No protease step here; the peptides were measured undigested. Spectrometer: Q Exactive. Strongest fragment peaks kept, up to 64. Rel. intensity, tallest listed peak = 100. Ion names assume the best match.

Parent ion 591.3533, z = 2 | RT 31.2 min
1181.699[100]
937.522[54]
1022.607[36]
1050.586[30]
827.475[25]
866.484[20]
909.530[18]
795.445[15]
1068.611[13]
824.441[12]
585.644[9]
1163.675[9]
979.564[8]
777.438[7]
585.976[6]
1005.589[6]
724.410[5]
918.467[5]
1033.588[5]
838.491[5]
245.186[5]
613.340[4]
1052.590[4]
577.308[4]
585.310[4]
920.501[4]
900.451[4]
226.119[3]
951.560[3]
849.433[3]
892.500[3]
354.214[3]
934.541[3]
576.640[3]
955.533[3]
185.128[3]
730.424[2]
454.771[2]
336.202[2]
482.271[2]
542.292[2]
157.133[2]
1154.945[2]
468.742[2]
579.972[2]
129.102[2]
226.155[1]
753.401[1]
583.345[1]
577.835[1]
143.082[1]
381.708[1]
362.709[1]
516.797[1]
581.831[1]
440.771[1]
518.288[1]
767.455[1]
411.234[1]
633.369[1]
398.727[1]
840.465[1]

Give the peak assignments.
1181.699 [prec], 937.522 [b9], 866.484 [b8], 909.530 [a9], 795.445 [b7], 1068.611 [y10], 777.438 [b7-H2O], 724.410 [b6], 1033.588 [b10-NH3], 838.491 [a8], 245.186 [y2], 920.501 [b9-NH3], 482.271 [b4], 362.709 [b6^2], 516.797 [b10-H2O^2], 767.455 [a7]

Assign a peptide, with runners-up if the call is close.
{"IPRDNKAAALL": "99%"}
Another precursor seems to contribute: KPQPPPRTLF/2 at m/z 590.85, with 226.155 [b2], 354.214 [b3], 633.369 [y5], 730.424 [y6], 827.475 [y7], 955.533 [y8], 1052.590 [y9]